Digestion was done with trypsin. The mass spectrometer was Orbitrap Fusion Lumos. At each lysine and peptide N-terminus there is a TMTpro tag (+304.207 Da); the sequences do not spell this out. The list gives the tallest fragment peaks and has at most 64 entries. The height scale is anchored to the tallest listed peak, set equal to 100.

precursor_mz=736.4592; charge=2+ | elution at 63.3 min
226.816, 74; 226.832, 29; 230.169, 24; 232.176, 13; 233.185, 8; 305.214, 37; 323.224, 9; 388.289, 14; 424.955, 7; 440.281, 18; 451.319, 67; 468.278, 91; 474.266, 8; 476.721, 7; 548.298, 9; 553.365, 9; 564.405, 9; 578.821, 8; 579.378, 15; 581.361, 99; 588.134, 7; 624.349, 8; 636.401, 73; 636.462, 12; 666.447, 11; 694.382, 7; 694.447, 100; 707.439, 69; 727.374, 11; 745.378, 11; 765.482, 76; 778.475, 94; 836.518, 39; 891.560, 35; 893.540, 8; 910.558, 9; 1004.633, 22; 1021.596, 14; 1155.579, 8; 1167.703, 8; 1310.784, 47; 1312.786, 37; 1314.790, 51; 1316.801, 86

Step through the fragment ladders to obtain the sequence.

A neutral mass of 1470.904 Da follows from the precursor at m/z 736.4592 with charge 2+.

y series read C-terminus first; origin at water plus a proton (19.018):
y1 451.319: +432.301 = K(+304.21)
y2 579.378: +128.059 = Q
y3 636.401: +57.023 = G
y4 707.439: +71.038 = A
y5 778.475: +71.036 = A
y6 891.560: +113.085 = L/I
y7 1004.633: +113.073 = L/I
MH+ minus the last y ion: 467.28 = Y with the terminal +304.21

The b series goes from the N-terminus, and its starting value is a proton (1.007):
b1 468.278: +467.271 = Y with the terminal +304.21
b2 581.361: +113.083 = L/I
b3 694.447: +113.086 = L/I
b4 765.482: +71.035 = A
b5 836.518: +71.036 = A
b6 893.540: +57.022 = G
b7 1021.596: +128.056 = Q
Final b -> MH+ less water: 432.30 = K(+304.21)

YLIAAGQK is the matched peptide, and its calculated mass is 1470.906 Da. The ladders do not distinguish L from I.

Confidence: 99%
Peak assignments: {"y1": 451.319, "y2": 579.378, "y3": 636.401, "y4": 707.439, "y5": 778.475, "y6": 891.560, "y7": 1004.633, "b1": 468.278, "b2": 581.361, "b3": 694.447, "b4": 765.482, "b5": 836.518, "b6": 893.540, "b7": 1021.596, "a1": 440.281, "a2": 553.365, "a3": 666.447, "intact tag": 305.214}